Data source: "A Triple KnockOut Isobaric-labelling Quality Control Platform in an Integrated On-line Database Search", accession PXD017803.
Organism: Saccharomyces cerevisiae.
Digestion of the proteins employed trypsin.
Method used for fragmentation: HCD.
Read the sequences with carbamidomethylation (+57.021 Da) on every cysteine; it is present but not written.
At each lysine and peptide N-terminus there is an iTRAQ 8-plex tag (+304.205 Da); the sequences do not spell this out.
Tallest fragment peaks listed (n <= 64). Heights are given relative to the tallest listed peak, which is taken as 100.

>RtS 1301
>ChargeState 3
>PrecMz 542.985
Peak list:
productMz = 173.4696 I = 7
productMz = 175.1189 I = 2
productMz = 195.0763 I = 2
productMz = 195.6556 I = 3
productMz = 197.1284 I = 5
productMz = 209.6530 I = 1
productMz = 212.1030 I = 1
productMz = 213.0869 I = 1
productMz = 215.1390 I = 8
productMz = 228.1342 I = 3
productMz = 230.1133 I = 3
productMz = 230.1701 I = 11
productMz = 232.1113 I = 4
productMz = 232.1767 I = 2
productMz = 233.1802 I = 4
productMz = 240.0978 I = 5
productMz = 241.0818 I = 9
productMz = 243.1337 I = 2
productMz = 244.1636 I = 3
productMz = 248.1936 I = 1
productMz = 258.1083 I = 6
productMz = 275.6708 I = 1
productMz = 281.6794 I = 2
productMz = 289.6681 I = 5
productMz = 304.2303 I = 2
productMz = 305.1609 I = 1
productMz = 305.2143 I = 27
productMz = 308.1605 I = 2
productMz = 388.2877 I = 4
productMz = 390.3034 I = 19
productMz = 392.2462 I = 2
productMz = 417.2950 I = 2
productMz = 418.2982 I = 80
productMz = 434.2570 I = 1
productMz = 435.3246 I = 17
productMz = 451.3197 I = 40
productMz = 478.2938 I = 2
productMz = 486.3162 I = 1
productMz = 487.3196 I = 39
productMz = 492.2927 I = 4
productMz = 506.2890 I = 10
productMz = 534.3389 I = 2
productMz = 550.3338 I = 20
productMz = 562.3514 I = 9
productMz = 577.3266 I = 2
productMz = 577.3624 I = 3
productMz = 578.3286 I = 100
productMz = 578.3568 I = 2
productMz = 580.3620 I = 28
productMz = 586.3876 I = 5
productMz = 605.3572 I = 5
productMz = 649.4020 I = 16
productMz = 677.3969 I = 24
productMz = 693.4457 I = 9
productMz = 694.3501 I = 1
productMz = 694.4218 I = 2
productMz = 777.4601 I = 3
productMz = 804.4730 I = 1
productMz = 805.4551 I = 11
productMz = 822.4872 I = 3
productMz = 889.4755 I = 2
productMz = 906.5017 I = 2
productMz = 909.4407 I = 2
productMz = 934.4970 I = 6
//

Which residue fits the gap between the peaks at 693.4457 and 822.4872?
The distance between the peaks is 129.0415, which fits the residue mass of glutamate (E), 129.0426.

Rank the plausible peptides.
  LCVQELEK [99%]

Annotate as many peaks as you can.
215.14 [int EL-CO]; 228.13 [int VQ]; 230.11 [int QE-CO]; 240.10 [int QE-H2O]; 243.13 [int EL]; 258.11 [int QE]; 281.68 [y2-H2O^2]; 305.21 [cleaved tag]; 390.30 [a1]; 418.30 [b1]; 451.32 [y1]; 550.33 [a2]; 562.35 [y2-H2O]; 578.33 [b2]; 580.36 [y2]; 649.40 [a3]; 677.40 [b3]; 693.45 [y3]; 777.46 [a4]; 804.47 [y4-H2O]; 805.46 [b4]; 822.49 [y4]; 906.50 [a5]; 934.50 [b5]

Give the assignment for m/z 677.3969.
The peak at m/z 677.3969 belongs to b3, i.e. the first 3 residues (LCV), charge 1+.

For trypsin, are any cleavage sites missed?
Zero.

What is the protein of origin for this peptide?
Proteasome subunit beta type-4 (PRE1, P22141), residues 163 to 170.

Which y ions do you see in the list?
y1, y2, y3 and y4.